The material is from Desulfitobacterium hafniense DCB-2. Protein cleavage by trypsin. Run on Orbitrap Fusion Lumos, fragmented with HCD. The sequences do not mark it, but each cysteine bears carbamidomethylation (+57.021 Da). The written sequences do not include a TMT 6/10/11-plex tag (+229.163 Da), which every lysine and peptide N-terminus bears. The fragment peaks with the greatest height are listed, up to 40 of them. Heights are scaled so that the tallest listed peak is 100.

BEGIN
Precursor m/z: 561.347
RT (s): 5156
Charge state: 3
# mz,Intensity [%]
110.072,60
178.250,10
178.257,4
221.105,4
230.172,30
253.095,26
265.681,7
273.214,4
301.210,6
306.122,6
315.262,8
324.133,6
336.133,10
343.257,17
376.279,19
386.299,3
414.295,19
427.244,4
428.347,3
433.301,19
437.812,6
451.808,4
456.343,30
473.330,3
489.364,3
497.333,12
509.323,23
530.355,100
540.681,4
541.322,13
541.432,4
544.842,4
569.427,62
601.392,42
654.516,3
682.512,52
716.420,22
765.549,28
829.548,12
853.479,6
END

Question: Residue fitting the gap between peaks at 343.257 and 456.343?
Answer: For a gap of 113.086, the match is leucine or isoleucine (L/I), with residue mass 113.084.

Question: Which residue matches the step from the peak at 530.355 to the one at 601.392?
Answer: The step is 71.037; alanine (A) has residue mass 71.037 and matches it.

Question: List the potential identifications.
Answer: IILLM(+15.99)HDAPGK
Certainty: near certain, 99%

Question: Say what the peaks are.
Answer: 376.279 = y1, 433.301 = y2, 530.355 = y3, 265.681 = y3 2+, 601.392 = y4, 716.420 = y5, 853.479 = y6, 427.244 = y6 2+, 343.257 = b1, 456.343 = b2, 569.427 = b3, 682.512 = b4, 829.548 = b5, 541.322 = b7 2+, 765.549 = b5-CH4SO, 315.262 = a1, 428.347 = a2, 541.432 = a3, 654.516 = a4, 253.095 = int HD, 324.133 = int HDA, 110.072 = imm(H), 230.172 = intact tag

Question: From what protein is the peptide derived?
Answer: Polysaccharide deacetylase (Dhaf_4727, B8FYX0), residues 308 to 318.